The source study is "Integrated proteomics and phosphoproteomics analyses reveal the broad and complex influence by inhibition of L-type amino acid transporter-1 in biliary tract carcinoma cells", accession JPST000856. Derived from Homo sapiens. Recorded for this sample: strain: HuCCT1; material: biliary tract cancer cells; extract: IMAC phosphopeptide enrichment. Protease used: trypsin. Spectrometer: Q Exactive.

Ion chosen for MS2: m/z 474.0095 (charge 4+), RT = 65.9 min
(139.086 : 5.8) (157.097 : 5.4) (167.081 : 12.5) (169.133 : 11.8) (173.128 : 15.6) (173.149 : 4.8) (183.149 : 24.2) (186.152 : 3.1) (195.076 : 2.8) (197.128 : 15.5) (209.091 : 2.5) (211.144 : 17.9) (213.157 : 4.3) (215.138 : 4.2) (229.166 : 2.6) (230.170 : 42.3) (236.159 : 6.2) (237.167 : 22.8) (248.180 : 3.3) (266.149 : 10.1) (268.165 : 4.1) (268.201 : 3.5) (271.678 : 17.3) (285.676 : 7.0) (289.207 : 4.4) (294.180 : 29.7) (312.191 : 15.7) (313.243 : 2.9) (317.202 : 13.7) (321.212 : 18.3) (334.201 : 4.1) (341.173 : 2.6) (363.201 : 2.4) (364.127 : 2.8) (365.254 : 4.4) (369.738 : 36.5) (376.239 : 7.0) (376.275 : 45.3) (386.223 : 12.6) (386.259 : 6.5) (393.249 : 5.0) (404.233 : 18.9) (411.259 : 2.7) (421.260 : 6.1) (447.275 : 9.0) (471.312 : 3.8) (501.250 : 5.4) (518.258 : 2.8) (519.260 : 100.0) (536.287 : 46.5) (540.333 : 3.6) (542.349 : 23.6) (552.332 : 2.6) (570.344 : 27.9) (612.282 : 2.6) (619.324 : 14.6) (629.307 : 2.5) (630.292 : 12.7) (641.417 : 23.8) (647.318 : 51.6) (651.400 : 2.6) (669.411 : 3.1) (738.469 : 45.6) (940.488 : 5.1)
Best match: [+229.1629]-SSDQPLTVPVS[+79.9663]PK[+229.1629] - almost certain
PTMs: a TMT 6/10/11-plex tag on the N-terminus, phosphorylation on S11 and a TMT 6/10/11-plex tag on K13
Theoretical neutral mass: 1892.0062 Da
Explained intensity: 74%
Bonds covered: 6 of 12
From protein: Targeting protein for Xklp2 (TPX2, Q9ULW0)
Protein positions: 728-740
Measured neutral mass: 1892.009 Da
Stretches of unproven order: P5-S11
Fragment assignments:
(139.086 : 5.8) [none] (157.097 : 5.4) [none] (167.081 : 12.5) [none] (169.133 : 11.8) [internal VP-CO] (173.128 : 15.6) [none] (173.149 : 4.8) [none] (183.149 : 24.2) [internal PL-CO] (186.152 : 3.1) [none] (195.076 : 2.8) [none] (197.128 : 15.5) [internal VP] (209.091 : 2.5) [none] (211.144 : 17.9) [internal PL] (213.157 : 4.3) [none] (215.138 : 4.2) [internal LT] (229.166 : 2.6) [none] (230.170 : 42.3) [cleaved tag] (236.159 : 6.2) [none] (237.167 : 22.8) [y2 2+] (248.180 : 3.3) [none] (266.149 : 10.1) [none] (268.165 : 4.1) [none] (268.201 : 3.5) [none] (271.678 : 17.3) [y3-H3PO4 2+] (285.676 : 7.0) [none] (289.207 : 4.4) [a1] (294.180 : 29.7) [internal PLT-H2O] (312.191 : 15.7) [internal PLT] (313.243 : 2.9) [none] (317.202 : 13.7) [b1] (321.212 : 18.3) [y4-H3PO4 2+] (334.201 : 4.1) [none] (341.173 : 2.6) [none] (363.201 : 2.4) [none] (364.127 : 2.8) [internal PVS[+79.9663]] (365.254 : 4.4) [none] (369.738 : 36.5) [y5-H3PO4 2+] (376.239 : 7.0) [a2] (376.275 : 45.3) [y1] (386.223 : 12.6) [b2-H2O] (386.259 : 6.5) [none] (393.249 : 5.0) [none] (404.233 : 18.9) [b2] (411.259 : 2.7) [internal PLTV] (421.260 : 6.1) [none] (447.275 : 9.0) [none] (471.312 : 3.8) [none] (501.250 : 5.4) [b3-H2O] (518.258 : 2.8) [none] (519.260 : 100.0) [b3] (536.287 : 46.5) [none] (540.333 : 3.6) [none] (542.349 : 23.6) [y3-H3PO4] (552.332 : 2.6) [none] (570.344 : 27.9) [none] (612.282 : 2.6) [none] (619.324 : 14.6) [a4] (629.307 : 2.5) [b4-H2O] (630.292 : 12.7) [b4-NH3] (641.417 : 23.8) [y4-H3PO4] (647.318 : 51.6) [b4] (651.400 : 2.6) [none] (669.411 : 3.1) [none] (738.469 : 45.6) [y5-H3PO4] (940.488 : 5.1) [b7-H2O]